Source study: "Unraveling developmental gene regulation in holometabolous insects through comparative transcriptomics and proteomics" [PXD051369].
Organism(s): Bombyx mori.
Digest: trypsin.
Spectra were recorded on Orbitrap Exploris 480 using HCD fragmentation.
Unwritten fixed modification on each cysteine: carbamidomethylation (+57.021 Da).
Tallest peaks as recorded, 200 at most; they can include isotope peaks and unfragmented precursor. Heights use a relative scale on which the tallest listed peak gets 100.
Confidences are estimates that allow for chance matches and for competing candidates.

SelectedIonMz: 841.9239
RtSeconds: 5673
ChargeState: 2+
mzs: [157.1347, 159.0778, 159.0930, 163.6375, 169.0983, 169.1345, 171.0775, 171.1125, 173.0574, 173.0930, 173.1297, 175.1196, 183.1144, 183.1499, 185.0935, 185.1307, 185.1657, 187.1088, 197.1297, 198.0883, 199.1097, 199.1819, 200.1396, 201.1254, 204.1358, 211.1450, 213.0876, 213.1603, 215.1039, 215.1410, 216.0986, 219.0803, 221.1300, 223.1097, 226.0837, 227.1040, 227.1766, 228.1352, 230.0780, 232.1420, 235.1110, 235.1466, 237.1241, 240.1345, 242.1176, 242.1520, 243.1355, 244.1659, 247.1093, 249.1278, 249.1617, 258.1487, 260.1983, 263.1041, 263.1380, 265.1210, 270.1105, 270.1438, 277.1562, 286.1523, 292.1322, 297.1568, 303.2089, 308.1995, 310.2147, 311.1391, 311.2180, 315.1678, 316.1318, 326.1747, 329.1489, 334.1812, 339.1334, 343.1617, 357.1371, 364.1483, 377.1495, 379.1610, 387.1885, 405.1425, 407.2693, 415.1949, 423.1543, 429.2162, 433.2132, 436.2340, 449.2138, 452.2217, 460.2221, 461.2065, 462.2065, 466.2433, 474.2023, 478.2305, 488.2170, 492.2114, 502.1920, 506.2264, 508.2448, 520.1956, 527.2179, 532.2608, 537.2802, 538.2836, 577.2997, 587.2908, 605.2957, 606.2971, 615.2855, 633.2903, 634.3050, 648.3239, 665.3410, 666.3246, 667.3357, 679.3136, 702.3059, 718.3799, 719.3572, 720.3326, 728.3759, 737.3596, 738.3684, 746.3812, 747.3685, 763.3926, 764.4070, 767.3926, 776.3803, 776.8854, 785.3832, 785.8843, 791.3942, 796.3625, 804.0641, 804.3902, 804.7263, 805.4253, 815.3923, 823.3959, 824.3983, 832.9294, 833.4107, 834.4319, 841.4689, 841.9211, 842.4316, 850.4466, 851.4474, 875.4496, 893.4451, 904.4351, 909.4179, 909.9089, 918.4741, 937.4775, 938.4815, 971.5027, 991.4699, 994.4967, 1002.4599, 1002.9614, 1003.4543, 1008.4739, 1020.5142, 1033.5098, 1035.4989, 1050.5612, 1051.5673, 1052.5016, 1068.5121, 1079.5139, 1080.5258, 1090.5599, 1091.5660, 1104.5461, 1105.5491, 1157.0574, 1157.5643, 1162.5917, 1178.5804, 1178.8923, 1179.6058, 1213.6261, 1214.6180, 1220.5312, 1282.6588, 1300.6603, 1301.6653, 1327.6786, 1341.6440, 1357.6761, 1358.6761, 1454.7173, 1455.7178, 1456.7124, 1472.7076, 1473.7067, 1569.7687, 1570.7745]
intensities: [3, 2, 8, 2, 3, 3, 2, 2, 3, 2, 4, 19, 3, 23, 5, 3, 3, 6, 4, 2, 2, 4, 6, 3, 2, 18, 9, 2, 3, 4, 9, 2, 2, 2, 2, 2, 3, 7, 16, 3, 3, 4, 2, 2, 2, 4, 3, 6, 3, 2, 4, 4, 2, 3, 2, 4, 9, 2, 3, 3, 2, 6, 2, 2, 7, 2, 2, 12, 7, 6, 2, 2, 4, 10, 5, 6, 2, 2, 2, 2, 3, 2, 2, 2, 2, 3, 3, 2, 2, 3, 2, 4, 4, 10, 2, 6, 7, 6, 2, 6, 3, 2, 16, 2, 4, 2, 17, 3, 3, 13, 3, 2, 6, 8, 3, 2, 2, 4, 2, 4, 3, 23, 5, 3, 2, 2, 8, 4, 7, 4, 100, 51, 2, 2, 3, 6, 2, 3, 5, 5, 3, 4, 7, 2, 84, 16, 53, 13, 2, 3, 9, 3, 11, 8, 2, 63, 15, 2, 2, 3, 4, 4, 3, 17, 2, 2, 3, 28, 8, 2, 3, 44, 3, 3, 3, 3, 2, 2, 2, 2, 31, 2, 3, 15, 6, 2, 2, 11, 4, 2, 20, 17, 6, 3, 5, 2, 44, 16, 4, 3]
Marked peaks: 175.1196 [y1 +R], 466.2433 [y3 +YQ], 537.2802 [y4 +A], 666.3246 [y5 +E], 737.3596 [y6 +A], 850.4466 [y7 +I], 937.4775 [y8 +S], 1050.5612 [y9 +I], 1213.6261 [y10 +Y], 1300.6603 [y11 +S], 1357.6761 [y12 +G], 1472.7076 [y13 +N[Deamidated]], 1569.7687 [y14 +P], 785.3832 [y14(2+)], 211.1450 [b2 +LP], 326.1747 [b3 +N[Deamidated]], 633.2903 [b6 +GSY], 746.3812 [b7 +I], 833.4107 [b8 +S], 286.1523 [y2-NH3], 449.2138 [y3-NH3], 719.3572 [y6-H2O], 720.3326 [y6-NH3], 1282.6588 [y11-H2O], 776.3803 [y14-H2O(2+)], 615.2855 [b6-H2O], 815.3923 [b8-H2O], 183.1499 [a2], 605.2957 [a6], 718.3799 [a7], 841.9211 [parent(2+)], 157.1347 [int IA-CO], 173.0574 [int N[Deamidated]G], 173.1297 [int IS-CO], 183.1144 [int IS-H2O], 185.0935 [int PN[Deamidated]-CO], 185.1307 [int IA], 201.1254 [int IS], 213.0876 [int PN[Deamidated]], 235.1110 [int AY], 249.1617 [int YI-CO], 270.1105 [int PN[Deamidated]G], 277.1562 [int YI], 292.1322 [int YQ], 423.1543 [int N[Deamidated]GSY], 492.2114 [int EAYQ], 538.2836 [y4+i], 606.2971 [a6+i], 738.3684 [y6+i], 776.8854 [y14-H2O(2+)+i], 785.8843 [y14(2+)+i], 851.4474 [y7+i], 938.4815 [y8+i], 1051.5673 [y9+i], 1301.6653 [y11+i], 1358.6761 [y12+i], 1473.7067 [y13+i], 1570.7745 [y14+i]
Peptide call: LPN[Deamidated]GSYISIAEAYQR [0.99]
PTMs: deamidation on N3
Elemental formula: C75H115N19O25
Calculated monoisotopic mass: 1681.8312 Da
Matched intensity: 48%
Cleavages seen: 13 of 14
Observed mass: 1681.833 Da
Residues the ladder does not order: Y13-Q14